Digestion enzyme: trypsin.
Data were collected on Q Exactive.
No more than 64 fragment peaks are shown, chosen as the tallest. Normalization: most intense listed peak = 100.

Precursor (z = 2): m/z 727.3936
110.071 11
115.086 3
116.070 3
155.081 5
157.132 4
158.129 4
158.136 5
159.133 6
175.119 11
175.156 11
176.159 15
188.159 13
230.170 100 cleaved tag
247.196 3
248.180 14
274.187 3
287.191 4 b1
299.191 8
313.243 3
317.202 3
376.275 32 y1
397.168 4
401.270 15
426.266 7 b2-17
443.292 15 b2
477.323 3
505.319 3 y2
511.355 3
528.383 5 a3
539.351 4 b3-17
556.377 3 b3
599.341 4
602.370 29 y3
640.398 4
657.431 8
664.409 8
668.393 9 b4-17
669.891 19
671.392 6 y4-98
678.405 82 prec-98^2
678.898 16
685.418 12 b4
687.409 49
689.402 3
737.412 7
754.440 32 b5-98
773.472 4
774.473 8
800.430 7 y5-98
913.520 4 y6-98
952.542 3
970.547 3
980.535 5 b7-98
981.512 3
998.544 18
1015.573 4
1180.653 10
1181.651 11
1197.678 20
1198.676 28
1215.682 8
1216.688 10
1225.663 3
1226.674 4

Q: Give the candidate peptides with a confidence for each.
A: {"(+229.16)-GRIES(+79.97)PEK(+229.16)": 0.99}

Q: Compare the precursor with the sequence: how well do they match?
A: That is an error of -1.2 ppm, since the calculated m/z is 727.3944.